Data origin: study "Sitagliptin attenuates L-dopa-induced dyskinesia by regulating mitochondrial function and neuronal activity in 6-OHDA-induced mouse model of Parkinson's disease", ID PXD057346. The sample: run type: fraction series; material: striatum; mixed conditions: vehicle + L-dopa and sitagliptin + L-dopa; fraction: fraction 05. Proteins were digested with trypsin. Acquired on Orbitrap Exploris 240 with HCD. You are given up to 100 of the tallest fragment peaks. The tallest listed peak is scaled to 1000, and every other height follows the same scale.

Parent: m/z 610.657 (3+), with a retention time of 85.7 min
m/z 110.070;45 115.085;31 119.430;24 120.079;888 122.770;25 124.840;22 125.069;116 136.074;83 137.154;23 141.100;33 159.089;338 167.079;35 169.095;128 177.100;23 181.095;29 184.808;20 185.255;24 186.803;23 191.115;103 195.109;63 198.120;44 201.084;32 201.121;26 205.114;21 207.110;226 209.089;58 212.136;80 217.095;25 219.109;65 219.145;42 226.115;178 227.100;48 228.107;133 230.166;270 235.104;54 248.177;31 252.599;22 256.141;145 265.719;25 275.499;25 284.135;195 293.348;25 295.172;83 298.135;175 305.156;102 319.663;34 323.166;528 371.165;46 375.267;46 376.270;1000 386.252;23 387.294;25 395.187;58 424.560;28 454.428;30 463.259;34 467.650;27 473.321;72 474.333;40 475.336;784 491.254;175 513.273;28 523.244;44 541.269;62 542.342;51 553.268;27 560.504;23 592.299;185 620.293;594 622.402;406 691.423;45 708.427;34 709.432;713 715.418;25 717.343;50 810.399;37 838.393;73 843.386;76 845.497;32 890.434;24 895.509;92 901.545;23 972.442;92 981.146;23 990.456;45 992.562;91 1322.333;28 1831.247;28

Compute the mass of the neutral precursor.
Multiplying (m/z − 1.00728) by 3 gives a neutral mass of 1828.949 Da.

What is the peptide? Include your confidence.
1) FAPPQPAEPWSFVK[+229.1629] - 99%

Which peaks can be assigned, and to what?
120.08: Imm-F; 141.10: int(AP-CO); 159.09: Imm-W; 169.10: int(AP); 191.12: a2; 195.11: int(PP); 198.12: int(PQ-CO); 201.08: int(AE); 207.11: int(SF-CO); 209.09: int(EP-H2O); 217.10: int(SF-H2O); 219.11: b2; 226.12: int(PQ); 227.10: int(EP); 230.17: whole tag; 235.10: int(SF); 256.14: int(PW-CO); 284.14: int(PW); 298.14: int(PAE); 323.17: int(PPQ); 371.17: int(PWS); 376.27: y1; 395.19: int(PAEP); 475.34: y2; 491.25: int(PPQPA); 513.27: a5; 523.24: int(PQPAE); 541.27: b5; 620.29: int(PPQPAE); 622.40: y3; 691.42: y4-H2O; 709.43: y4; 810.40: a8; 838.39: b8; 895.51: y5; 992.56: y6

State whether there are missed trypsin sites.
No.

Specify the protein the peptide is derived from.
Carboxylesterase 1C (Ces1c, P23953), residues 65 to 78; it is shared, with other genes numbering 1.

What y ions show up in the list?
y1, y2, y3, y4, y5 and y6.